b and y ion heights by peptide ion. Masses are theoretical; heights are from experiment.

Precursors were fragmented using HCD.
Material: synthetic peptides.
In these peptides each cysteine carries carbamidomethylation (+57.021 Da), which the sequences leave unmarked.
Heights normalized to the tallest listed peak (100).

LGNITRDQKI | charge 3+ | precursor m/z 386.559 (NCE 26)
132.102 4 y1
171.113 8 b2
260.197 6 y2
285.156 6 b3
380.719 6 y6++
388.255 7 y3
437.261 9 y7++
494.283 18 y8++
513.788 7 b9++
522.793 100 y9++
659.383 3 y5
760.431 15 y6
770.416 2 b7
873.515 4 y7

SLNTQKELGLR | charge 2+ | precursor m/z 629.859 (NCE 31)
175.119 31 y1
201.123 42 b2
288.203 4 y2
315.166 15 b3
345.224 29 y3
416.214 13 b4
458.309 38 y4
472.780 33 y8++
529.801 100 y9++
544.273 4 b5
586.343 23 y10++
587.351 62 y5
715.446 75 y6
801.410 12 b7
843.505 42 y7
914.494 6 b8
944.552 54 y8
1058.595 56 y9

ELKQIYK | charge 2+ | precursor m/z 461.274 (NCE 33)
147.113 100 y1
243.134 4 b2
310.176 67 y2
340.211 11 y5++
396.753 18 y6++
423.260 26 y3
499.287 17 b4
551.319 32 y4
612.372 7 b5
679.414 44 y5
775.435 3 b6
792.498 5 y6

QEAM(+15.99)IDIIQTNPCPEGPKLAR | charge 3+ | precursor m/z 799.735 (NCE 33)
175.119 17 y1
246.156 8 y2
321.208 4 y6++
329.146 7 b3
359.240 7 y3
434.256 18 y8++
476.181 7 b4
514.271 11 y9++
562.798 37 y10++
584.388 8 y5
619.819 6 y11++
641.409 29 y6
670.343 4 y12++
704.292 9 b6
734.372 9 y13++
770.452 5 y7
790.914 8 y14++
817.376 12 b7
867.505 100 y8
904.970 7 y16++
930.460 4 b8
961.512 2 y17++
1027.535 11 y9
1124.588 81 y10
1238.631 15 y11
1339.679 17 y12
1467.737 7 y13
1580.821 3 y14

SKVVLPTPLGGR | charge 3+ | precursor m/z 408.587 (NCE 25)
175.119 2 y1
216.134 10 b2
250.153 54 y5++
289.162 25 y3
312.708 9 b6++
315.203 4 b3
349.203 3 y7++
363.231 4 b7++
402.246 25 y4
414.271 12 b4
499.299 100 y5
527.355 44 b5
600.346 5 y6
624.408 2 b6
697.399 4 y7
725.456 10 b7